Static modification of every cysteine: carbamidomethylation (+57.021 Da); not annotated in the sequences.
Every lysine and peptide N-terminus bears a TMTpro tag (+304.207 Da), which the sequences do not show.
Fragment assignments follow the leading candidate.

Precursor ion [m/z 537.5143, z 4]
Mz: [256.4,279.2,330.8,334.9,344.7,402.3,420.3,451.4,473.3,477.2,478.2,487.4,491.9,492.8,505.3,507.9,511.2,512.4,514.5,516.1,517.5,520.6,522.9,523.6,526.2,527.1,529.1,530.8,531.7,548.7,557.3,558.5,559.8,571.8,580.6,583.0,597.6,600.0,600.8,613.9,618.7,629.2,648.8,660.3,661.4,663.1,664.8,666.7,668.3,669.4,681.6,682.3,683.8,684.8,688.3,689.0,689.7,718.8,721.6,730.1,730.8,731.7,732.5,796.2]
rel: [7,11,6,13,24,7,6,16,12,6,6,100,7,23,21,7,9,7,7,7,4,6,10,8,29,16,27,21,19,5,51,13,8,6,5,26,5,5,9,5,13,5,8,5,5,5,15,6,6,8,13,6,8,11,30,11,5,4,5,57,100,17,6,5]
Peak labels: 402.3: y3 +VQR | 668.3: y5 +HE | 334.9: y5++ | 730.8: y12++ | 487.4: y12+++ | 420.3: b1 +N[+0.9840] | 557.3: b2 +H | 279.2: b2++ | 688.3: b3 +M | 344.7: b3++ | 618.7: b8++ | 683.8: b9++ +M | 660.3: a3 | 583.0: b7++ or b12+++
Putative peptide: N[+0.9840]HMPYTDAMIHEVQR
Chance of being right: 98%
Modified residues: deamidation on N1; Chemical formula: C86[13C]7H144N24[15N]2O28S2; Monoisotopic mass: 2146.0260 Da; Precursor error: +1.0 ppm; Explained intensity: 43%; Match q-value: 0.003; Precursor neutral mass: 2146.028 Da; Stretches of unproven order: P4-A8, H11-E12, V13-R15

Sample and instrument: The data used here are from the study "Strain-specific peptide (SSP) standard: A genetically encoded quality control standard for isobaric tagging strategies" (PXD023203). This sample is of Mus musculus origin. The sample: material: liver; mixed channels: liver from 8 mouse strains (129S1/SvImJ, A/J, C57BL/6J, CAST/EiJ, NOD/ShiLtJ, NZO/HlLtJ, PWK/PhJ, WSB/EiJ). Proteolysis was carried out with trypsin. Precursors were fragmented using CID; instrument: Orbitrap Eclipse. Fragment m/z values are accurate only to about 0.5.